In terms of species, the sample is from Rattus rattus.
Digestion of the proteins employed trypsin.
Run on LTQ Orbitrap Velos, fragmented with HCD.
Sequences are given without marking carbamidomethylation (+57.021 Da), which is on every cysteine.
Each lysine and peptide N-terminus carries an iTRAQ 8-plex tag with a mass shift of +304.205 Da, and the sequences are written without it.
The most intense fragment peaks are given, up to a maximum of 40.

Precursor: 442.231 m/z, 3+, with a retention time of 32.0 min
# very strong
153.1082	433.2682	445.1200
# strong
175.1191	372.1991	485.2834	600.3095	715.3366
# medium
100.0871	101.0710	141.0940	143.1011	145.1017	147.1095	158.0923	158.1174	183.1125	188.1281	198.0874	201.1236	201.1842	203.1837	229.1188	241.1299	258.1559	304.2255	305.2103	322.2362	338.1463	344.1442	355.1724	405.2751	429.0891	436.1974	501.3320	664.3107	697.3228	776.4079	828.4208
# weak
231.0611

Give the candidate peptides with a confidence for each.
* QLDDLNM[Oxidation]R - 0.99

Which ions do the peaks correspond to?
{"175.1191": "y1", "436.1974": "y3", "664.3107": "y5", "433.2682": "b1", "776.4079": "b4", "158.0923": "y1-NH3", "258.1559": "y2-CH4SO", "372.1991": "y3-CH4SO", "485.2834": "y4-CH4SO", "600.3095": "y5-CH4SO", "715.3366": "y6-CH4SO", "828.4208": "y7-CH4SO", "405.2751": "a1", "101.0710": "immonium Q", "305.2103": "tag ion"}

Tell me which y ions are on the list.
y1, y3 and y5.

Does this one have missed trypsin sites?
None were missed.